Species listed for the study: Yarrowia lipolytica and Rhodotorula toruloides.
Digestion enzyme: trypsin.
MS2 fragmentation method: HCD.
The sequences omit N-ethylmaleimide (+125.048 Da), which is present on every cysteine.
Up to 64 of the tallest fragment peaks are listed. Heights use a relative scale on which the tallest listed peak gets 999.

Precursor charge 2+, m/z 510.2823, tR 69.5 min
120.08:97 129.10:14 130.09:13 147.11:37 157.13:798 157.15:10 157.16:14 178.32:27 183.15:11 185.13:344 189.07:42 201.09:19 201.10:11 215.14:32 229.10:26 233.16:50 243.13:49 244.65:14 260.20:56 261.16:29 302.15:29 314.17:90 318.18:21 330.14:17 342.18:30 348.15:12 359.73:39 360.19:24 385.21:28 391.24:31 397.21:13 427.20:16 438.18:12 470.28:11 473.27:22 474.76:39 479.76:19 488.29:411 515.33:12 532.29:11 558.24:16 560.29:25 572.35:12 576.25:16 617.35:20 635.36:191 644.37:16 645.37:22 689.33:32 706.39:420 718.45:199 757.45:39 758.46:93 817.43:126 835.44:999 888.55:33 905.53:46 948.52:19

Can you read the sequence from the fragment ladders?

With a charge of 2+, the precursor at m/z 510.2823 amounts to 1018.550 Da as a neutral molecule.

From the C-terminus, the y series, with water plus one proton (19.018) as its origin:
y1 147.11: +128.09 = K
y2 260.20: +113.09 = L/I
y3 391.24: +131.04 = M
y4 488.29: +97.05 = P
y5 635.36: +147.07 = F
y6 706.39: +71.03 = A
y7 835.44: +129.05 = E
y8 948.52: +113.08 = L/I
Subtract the last y ion from the whole peptide (MH+): 71.04 = A

b series, N-terminal residue first, counted from a proton (1.007):
b2 185.13: +184.12 = maybe A + L/I; order not shown
b3 314.17: +129.04 = E
b4 385.21: +71.04 = A

The assignment is ALEAFPMLK, and calculation gives its mass as 1018.552 Da. The masses do not tell L from I, so that choice is not read from the ladders.

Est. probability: 99%
Annotated peaks: 147.11 y1 +K | 260.20 y2 +L | 391.24 y3 +M | 488.29 y4 +P | 244.65 y4^2+ | 635.36 y5 +F | 318.18 y5^2+ | 706.39 y6 +A | 835.44 y7 +E | 948.52 y8 +L | 474.76 y8^2+ | 185.13 b2 +AL | 314.17 b3 +E | 385.21 b4 +A | 129.10 y1-H2O | 130.09 y1-NH3 | 470.28 y4-H2O | 817.43 y7-H2O | 157.13 a2 | 201.09 int EA | 201.10 int PM-CO | 215.14 int LE-CO | 229.10 int PM | 243.13 int LE | 330.14 int EAF-H2O | 342.18 int PML | 348.15 int EAF | 120.08 imm(F)